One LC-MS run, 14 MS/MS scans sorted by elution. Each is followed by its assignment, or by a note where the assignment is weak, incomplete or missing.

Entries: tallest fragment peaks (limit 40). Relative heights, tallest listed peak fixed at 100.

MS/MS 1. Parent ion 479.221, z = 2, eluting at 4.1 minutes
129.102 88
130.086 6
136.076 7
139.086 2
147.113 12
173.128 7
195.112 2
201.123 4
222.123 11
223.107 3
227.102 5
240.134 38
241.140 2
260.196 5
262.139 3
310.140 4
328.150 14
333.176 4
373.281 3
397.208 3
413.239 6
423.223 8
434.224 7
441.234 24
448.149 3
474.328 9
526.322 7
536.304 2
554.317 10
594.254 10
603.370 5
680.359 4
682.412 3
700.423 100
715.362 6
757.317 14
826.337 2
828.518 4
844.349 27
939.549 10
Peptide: ISYC(+57.02)TADK
Posterior probability: 0.99
Could also be: nothing close
Calculated mass: 956.4273 Da
Observed mass: 956.427 Da
Fragment annotation: 147.113 [y1], 262.139 [y2], 333.176 [y3], 434.224 [y4], 594.254 [y5], 757.317 [y6], 844.349 [y7], 201.123 [b2], 129.102 [y1-H2O], 130.086 [y1-NH3], 826.337 [y7-H2O], 173.128 [a2], 448.149 [int. C(+57.02)TAD], 136.076 [Y immonium]

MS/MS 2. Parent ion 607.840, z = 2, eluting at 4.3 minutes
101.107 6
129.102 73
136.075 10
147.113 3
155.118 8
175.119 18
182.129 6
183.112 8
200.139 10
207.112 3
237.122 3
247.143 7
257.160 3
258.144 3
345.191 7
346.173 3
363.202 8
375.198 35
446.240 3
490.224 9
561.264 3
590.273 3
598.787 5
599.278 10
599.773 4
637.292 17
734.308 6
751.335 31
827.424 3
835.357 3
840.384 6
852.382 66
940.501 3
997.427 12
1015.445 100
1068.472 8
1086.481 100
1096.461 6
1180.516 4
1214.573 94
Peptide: KQQELEALQK
Posterior probability: 0.75
Could also be: KGIQAEEALQK 0.15
The evidence is split between these peptides.
Observed mass: 1213.665 Da
Fragment annotation, taking the likeliest candidate: 147.113 [y1], 257.160 [b2], 827.424 [b7], 940.501 [b8], 129.102 [y1-H2O], 258.144 [y2-NH3], 101.107 [a1]

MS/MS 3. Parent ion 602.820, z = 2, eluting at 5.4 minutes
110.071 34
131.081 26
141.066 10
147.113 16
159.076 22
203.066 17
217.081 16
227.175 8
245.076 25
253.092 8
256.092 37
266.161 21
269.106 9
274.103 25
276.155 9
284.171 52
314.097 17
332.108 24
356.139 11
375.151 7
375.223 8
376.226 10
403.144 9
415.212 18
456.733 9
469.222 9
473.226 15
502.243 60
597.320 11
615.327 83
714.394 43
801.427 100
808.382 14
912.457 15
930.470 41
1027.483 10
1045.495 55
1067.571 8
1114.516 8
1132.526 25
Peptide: HDELLAEHIK
Posterior probability: 0.90
Could also be: nothing close
Calculated mass: 1203.6248 Da
Observed mass: 1203.625 Da
Fragment annotation: 147.113 [y1], 1067.571 [y9], 253.092 [b2], 808.382 [b7], 473.226 [b8++], 110.071 [H immonium]

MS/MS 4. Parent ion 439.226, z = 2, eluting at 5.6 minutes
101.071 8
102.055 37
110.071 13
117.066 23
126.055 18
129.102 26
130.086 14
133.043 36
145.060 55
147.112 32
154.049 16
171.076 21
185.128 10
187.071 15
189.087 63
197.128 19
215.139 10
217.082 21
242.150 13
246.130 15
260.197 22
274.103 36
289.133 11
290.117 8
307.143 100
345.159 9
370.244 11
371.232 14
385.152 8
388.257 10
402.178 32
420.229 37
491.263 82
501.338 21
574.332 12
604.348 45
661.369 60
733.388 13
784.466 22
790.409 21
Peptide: SEC(+57.02)LQLK
Posterior probability: 0.99
Could also be: nothing close
Calculated mass: 876.4375 Da
Observed mass: 876.437 Da
Fragment annotation: 147.112 [y1], 260.197 [y2], 388.257 [y3], 501.338 [y4], 661.369 [y5], 790.409 [y6], 217.082 [b2], 129.102 [y1-H2O], 130.086 [y1-NH3], 370.244 [y3-H2O], 371.232 [y3-NH3], 189.087 [a2], 402.178 [int. C(+57.02)LQ], 101.071 [Q immonium], 102.055 [E immonium], 133.043 [C(cam) immonium]

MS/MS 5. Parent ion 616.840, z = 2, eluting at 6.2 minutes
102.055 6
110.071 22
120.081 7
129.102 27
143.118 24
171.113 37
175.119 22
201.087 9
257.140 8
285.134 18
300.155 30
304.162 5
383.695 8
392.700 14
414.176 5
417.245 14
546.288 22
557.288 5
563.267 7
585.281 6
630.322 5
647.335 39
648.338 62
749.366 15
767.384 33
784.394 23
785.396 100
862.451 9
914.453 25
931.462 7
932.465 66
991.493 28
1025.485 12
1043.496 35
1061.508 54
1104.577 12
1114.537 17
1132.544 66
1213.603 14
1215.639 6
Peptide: KIEISVSEAEK
Posterior probability: 0.90
Could also be: nothing close
Calculated mass: 1231.6660 Da
Observed mass: 1231.665 Da
Fragment annotation: 563.267 [y5], 749.366 [y7], 862.451 [y8], 991.493 [y9], 1104.577 [y10], 129.102 [y1-H2O], 102.055 [E immonium]

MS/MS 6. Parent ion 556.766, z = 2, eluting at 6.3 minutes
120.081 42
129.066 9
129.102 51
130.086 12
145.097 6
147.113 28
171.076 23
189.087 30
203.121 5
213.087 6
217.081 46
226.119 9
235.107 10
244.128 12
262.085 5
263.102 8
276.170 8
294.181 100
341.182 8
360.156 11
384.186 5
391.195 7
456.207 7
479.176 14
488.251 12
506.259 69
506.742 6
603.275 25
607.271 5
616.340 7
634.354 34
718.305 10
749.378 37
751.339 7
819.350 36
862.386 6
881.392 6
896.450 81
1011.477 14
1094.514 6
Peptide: TDFDKPDFK
Posterior probability: 0.99
Could also be: nothing close
Calculated mass: 1111.5186 Da
Observed mass: 1111.517 Da
Fragment annotation: 147.113 [y1], 294.181 [y2], 506.259 [y4], 634.354 [y5], 749.378 [y6], 896.450 [y7], 1011.477 [y8], 217.081 [b2], 479.176 [b4], 607.271 [b5], 819.350 [b7], 129.102 [y1-H2O], 130.086 [y1-NH3], 276.170 [y2-H2O], 391.195 [y3-H2O], 488.251 [y4-H2O], 616.340 [y5-H2O], 189.087 [a2], 213.087 [int. PD], 235.107 [int. DF-CO], 244.128 [int. DK], 263.102 [int. DF], 341.182 [int. DKP], 360.156 [int. PDF], 456.207 [int. DKPD], 120.081 [F immonium]

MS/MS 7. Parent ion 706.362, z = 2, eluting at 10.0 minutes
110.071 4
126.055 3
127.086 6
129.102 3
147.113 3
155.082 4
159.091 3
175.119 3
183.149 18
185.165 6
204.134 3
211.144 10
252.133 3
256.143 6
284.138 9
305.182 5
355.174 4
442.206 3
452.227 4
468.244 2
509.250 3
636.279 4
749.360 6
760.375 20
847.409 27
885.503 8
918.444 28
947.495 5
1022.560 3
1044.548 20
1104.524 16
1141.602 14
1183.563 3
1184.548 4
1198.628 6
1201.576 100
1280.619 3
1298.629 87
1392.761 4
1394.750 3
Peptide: LPPWASPQTMQR
Posterior probability: 0.99
Could also be: nothing close
Calculated mass: 1410.7078 Da
Observed mass: 1410.709 Da
Fragment annotation: 175.119 [y1], 760.375 [y6], 847.409 [y7], 918.444 [y8], 1104.524 [y9], 1201.576 [y10], 1298.629 [y11], 211.144 [b2], 1183.563 [y10-H2O], 1184.548 [y10-NH3], 1280.619 [y11-H2O], 183.149 [a2], 256.143 [int. PW-CO], 284.138 [int. PW], 355.174 [int. PWA], 442.206 [int. PWAS], 452.227 [int. PPWA], 159.091 [W immonium]

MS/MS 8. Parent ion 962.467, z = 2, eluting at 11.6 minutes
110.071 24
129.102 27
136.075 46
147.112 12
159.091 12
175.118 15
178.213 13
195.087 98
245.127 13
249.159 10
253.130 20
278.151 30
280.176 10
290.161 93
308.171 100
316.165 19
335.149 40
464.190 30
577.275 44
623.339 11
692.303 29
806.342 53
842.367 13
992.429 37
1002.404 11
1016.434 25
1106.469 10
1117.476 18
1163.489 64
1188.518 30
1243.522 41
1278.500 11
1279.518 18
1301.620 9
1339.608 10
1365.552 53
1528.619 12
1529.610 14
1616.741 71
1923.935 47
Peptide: HGIPFALATSSGSASFDMK
Posterior probability: 0.99
Could also be: nothing close
Calculated mass: 1922.9196 Da
Observed mass: 1922.919 Da
Fragment annotation: 147.112 [y1], 278.151 [y2], 842.367 [y8], 1016.434 [y10], 1117.476 [y11], 1188.518 [y12], 1301.620 [y13], 1616.741 [y16], 195.087 [b2], 308.171 [b3], 623.339 [b6], 129.102 [y1-H2O], 290.161 [b3-H2O], 280.176 [a3], 1923.935 [parent], 245.127 [int. PF], 316.165 [int. PFA], 110.071 [H immonium]

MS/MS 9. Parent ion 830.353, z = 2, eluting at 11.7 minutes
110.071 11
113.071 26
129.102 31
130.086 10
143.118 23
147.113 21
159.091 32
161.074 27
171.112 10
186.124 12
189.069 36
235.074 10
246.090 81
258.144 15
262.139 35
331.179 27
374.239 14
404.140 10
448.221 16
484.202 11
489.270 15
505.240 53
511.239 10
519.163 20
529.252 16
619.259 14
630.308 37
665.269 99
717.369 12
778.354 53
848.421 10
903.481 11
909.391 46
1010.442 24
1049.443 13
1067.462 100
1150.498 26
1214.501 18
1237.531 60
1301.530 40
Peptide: GMGLSM(+15.99)GTMIC(+57.02)GWDK
Posterior probability: 0.99
Could also be: nothing close
Calculated mass: 1658.6925 Da
Observed mass: 1658.691 Da
Fragment annotation: 147.113 [y1], 262.139 [y2], 448.221 [y3], 505.240 [y4], 665.269 [y5], 778.354 [y6], 909.391 [y7], 1010.442 [y8], 1067.462 [y9], 1214.501 [y10], 1301.530 [y11], 189.069 [b2], 246.090 [b3], 129.102 [y1-H2O], 130.086 [y1-NH3], 1049.443 [y9-H2O], 1150.498 [y10-CH4SO], 1237.531 [y11-CH4SO], 161.074 [a2], 143.118 [int. GL-CO], 171.112 [int. GL], 235.074 [int. SM(+15.99)], 258.144 [int. GLS], 404.140 [int. C(+57.02)GW], 519.163 [int. C(+57.02)GWD], 159.091 [W immonium]

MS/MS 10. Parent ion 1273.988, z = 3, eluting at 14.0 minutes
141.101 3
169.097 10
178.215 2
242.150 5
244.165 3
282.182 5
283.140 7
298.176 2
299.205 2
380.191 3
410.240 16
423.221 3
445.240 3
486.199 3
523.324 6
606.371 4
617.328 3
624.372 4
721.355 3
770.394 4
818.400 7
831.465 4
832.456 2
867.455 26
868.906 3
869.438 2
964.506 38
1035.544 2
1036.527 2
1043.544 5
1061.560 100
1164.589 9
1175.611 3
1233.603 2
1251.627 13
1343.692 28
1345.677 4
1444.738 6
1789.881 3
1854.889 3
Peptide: KPSLLYEGFESPTM(+15.99)ASVPALQLTPANPPPPEVSNPK
Posterior probability: 0.90
Could also be: nothing close
Calculated mass: 3818.9441 Da
Observed mass: 3818.942 Da
Fragment annotation: 244.165 [y2], 445.240 [y4], 770.394 [y7], 867.455 [y8], 964.506 [y9], 1061.560 [y10], 1175.611 [y11], 1343.692 [y13], 1444.738 [y14], 831.465 [b7], 1035.544 [b9], 1164.589 [b10], 1251.627 [b11], 1043.544 [y10-H2O], 1233.603 [b11-H2O], 868.906 [b16-H2O++], 141.101 [int. PA-CO], 169.097 [int. PA], 242.150 [int. LQ], 282.182 [int. PAL], 283.140 [int. PAN], 298.176 [int. PSL], 380.191 [int. PANP], 410.240 [int. PALQ], 423.221 [int. PPEV], 523.324 [int. PALQL], 617.328 [int. PPPPEV], 624.372 [int. PALQLT]

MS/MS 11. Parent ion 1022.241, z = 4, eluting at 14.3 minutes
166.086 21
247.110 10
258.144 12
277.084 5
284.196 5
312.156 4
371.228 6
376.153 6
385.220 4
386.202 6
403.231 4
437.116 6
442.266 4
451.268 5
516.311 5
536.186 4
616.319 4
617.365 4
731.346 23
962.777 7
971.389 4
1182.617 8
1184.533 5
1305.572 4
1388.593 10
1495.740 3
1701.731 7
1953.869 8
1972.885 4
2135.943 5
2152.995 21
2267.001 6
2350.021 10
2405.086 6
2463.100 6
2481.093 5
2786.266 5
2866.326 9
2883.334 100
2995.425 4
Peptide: VM(+15.99)EC(+57.02)LASGILLPGGPGLHDPC(+57.02)ERDPTDALSYMTIQQK
Posterior probability: 0.90
Could also be: nothing close
Calculated mass: 4084.9366 Da
Observed mass: 4084.935 Da
Fragment annotation: 403.231 [y3], 516.311 [y4], 617.365 [y5], 1182.617 [y10], 1495.740 [y13], 2152.995 [y18], 2405.086 [y20], 2786.266 [y25], 2883.334 [y26], 247.110 [b2], 376.153 [b3], 536.186 [b4], 258.144 [y2-NH3], 385.220 [y3-H2O], 386.202 [y3-NH3], 2866.326 [y26-NH3], 312.156 [b3-CH4SO], 277.084 [int. M(+15.99)E], 284.196 [int. GIL], 371.228 [int. SGIL], 437.116 [int. M(+15.99)EC(+57.02)]

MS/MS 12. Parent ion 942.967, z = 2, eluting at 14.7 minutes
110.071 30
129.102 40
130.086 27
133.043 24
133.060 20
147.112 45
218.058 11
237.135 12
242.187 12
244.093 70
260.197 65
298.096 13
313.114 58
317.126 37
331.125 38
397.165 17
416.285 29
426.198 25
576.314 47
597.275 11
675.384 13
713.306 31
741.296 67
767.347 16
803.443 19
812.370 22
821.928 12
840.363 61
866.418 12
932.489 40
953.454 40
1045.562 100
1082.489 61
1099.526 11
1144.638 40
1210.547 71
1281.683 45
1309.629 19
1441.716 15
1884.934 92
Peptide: DQSLC(+57.02)HVLEQVC(+57.02)GVLK
Posterior probability: 0.99
Could also be: nothing close
Calculated mass: 1883.9234 Da
Observed mass: 1883.919 Da
Fragment annotation: 147.112 [y1], 260.197 [y2], 416.285 [y4], 576.314 [y5], 675.384 [y6], 803.443 [y7], 932.489 [y8], 1045.562 [y9], 1144.638 [y10], 1281.683 [y11], 1441.716 [y12], 244.093 [b2], 331.125 [b3], 741.296 [b6], 840.363 [b7], 953.454 [b8], 1082.489 [b9], 1210.547 [b10], 1309.629 [b11], 129.102 [y1-H2O], 130.086 [y1-NH3], 242.187 [y2-H2O], 313.114 [b3-H2O], 426.198 [b4-H2O], 597.275 [b10-NH3++], 713.306 [a6], 812.370 [a7], 1884.934 [parent], 218.058 [int. C(+57.02)G], 237.135 [int. HV], 298.096 [int. C(+57.02)H], 317.126 [int. VC(+57.02)G], 397.165 [int. C(+57.02)HV], 110.071 [H immonium], 133.043 [C(cam) immonium]

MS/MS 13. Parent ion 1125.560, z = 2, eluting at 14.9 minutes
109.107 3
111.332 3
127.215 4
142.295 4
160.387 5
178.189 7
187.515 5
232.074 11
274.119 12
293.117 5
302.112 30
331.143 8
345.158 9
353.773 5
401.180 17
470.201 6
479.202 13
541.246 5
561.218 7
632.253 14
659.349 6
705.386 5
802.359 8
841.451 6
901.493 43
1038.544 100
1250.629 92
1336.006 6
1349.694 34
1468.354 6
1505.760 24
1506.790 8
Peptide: DWVC(+57.02)ALGVVPDHPVLLSGC(+57.02)R
Posterior probability: 0.99
Could also be: nothing close
Calculated mass: 2249.1085 Da
Observed mass: 2249.105 Da
Fragment annotation: 479.202 [y4], 901.493 [y8], 1038.544 [y9], 1250.629 [y11], 1349.694 [y12], 1505.760 [y14], 302.112 [b2], 401.180 [b3], 561.218 [b4], 632.253 [b5], 802.359 [b7], 274.119 [a2], 232.074 [int. C(+57.02)A], 331.143 [int. VC(+57.02)A], 345.158 [int. C(+57.02)AL], 659.349 [int. PDHPVL]

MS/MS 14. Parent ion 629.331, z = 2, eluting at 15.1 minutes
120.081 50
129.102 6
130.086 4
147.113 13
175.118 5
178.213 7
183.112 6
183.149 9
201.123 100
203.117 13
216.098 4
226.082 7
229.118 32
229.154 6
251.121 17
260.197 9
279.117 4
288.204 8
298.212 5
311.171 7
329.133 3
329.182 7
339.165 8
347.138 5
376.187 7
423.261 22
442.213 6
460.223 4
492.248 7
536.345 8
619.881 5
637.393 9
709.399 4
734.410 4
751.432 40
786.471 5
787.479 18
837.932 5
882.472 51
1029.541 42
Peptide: DLFMNTLYLK
Posterior probability: 0.99
Could also be: nothing close
Calculated mass: 1256.6475 Da
Observed mass: 1256.647 Da
Fragment annotation: 147.113 [y1], 260.197 [y2], 423.261 [y3], 536.345 [y4], 637.393 [y5], 751.432 [y6], 882.472 [y7], 1029.541 [y8], 229.118 [b2], 376.187 [b3], 129.102 [y1-H2O], 130.086 [y1-NH3], 734.410 [y6-NH3], 201.123 [a2], 216.098 [int. NT], 251.121 [int. FM-CO], 279.117 [int. FM], 311.171 [int. NTL-H2O], 329.182 [int. NTL], 347.138 [int. MNT], 460.223 [int. MNTL], 492.248 [int. NTLY], 120.081 [F immonium]

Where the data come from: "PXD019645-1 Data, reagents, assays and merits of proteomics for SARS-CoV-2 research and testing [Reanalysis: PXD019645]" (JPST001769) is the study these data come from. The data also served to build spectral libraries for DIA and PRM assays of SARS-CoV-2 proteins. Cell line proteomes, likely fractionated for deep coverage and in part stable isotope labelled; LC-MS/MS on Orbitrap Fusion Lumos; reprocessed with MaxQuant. Digestion was done with trypsin. Data were collected on Orbitrap Fusion Lumos.